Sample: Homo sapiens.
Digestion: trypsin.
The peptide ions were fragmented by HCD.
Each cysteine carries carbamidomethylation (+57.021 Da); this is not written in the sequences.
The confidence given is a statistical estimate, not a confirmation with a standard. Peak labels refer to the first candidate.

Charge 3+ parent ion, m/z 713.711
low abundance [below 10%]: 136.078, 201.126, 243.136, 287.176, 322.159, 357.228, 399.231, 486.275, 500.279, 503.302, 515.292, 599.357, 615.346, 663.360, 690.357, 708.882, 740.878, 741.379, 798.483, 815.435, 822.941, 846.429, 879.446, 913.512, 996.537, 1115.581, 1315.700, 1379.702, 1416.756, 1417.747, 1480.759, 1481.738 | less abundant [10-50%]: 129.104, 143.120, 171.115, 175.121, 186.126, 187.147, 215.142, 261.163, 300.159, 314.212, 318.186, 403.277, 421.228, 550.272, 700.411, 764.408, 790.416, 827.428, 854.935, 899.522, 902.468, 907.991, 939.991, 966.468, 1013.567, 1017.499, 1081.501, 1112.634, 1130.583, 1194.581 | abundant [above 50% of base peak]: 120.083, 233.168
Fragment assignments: 233.168 -> a2 | 120.083 -> F immonium | 318.186 -> b3 | 261.163 -> b2 | 939.991 -> y17++ | 215.142 -> int(TL) | 1194.581 -> y10 | 1130.583 -> y10-CH4SO | 1081.501 -> y9 | 187.147 -> int(TL-CO) | 1017.499 -> y9-CH4SO | 550.272 -> y4 | 171.115 -> int(LG) | 907.991 -> y17-CH4SO++ | 300.159 -> int(GLE) | 143.120 -> int(LG-CO) | 186.126 -> int(GK) | 764.408 -> y6 | 854.935 -> y15++ | 902.468 -> y16-H2O++ | 421.228 -> y3 | 966.468 -> y8 | 700.411 -> y6-CH4SO | 790.416 -> y14++ | 175.121 -> y1 | 287.176 -> int(TGK) | 486.275 -> y4-CH4SO | 663.360 -> y5 | 741.379 -> y13++ isotope | 740.878 -> y13++ | 1379.702 -> y12 | 690.357 -> y12++ | 201.126 -> int(VT) | 599.357 -> y5-CH4SO | 879.446 -> y7 | 357.228 -> y3-CH4SO | 243.136 -> int(LE) | 1315.700 -> y12-CH4SO | 1417.747 -> y13-CH4SO isotope | 1480.759 -> y13 | 708.882 -> y13-CH4SO++ | 399.231 -> int(GLEV) | 1416.756 -> y13-CH4SO | 996.537 -> y18++ | 822.941 -> y15-CH4SO++ | 322.159 -> y2 | 815.435 -> y7-CH4SO | 846.429 -> y15-NH3++
Best match: FLGLEVTGKLDSDTLEVM(+15.99)R
Confidence: 0.99
Chemical formula: C93H155N23O32S; Calculated mass: 2138.0929 Da; Intensity explained: 81%; Bonds covered: 17 of 18; Source protein: Stromelysin-1 (MMP3, P08254); Protein's organism: Homo sapiens